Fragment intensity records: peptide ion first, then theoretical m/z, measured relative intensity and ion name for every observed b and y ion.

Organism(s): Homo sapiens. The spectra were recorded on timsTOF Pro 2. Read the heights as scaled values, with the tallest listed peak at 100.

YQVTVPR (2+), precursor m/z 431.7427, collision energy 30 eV
272.172	100	y2
292.129	65	b2
472.288	81	y4
571.356	90	y5
699.415	59	y6

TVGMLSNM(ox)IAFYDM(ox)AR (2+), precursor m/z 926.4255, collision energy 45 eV
258.145	76	b3
389.185	100	b4
818.350	40	y6
889.387	17	y7
963.464	71	b9
1263.550	74	y10
1350.582	39	y11
1463.666	18	y12

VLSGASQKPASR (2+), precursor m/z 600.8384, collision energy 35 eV
300.192	100	b3
430.241	68	y4
686.394	72	y6
773.426	51	y7
901.485	56	y9
988.517	70	y10

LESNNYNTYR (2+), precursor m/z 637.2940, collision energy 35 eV
243.134	45	b2
338.182	35	y2
439.230	26	y3
444.209	46	b4
553.273	70	y4
716.336	34	y5
721.315	34	b6
830.379	5	y6
936.406	49	b8
944.422	34	y7
1031.454	100	y8
1160.497	54	y9

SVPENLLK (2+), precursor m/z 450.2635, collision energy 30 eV
373.281	59	y3
413.203	67	b4
487.324	100	y4
527.246	66	b5
616.366	75	y5
640.330	60	b6
713.419	41	y6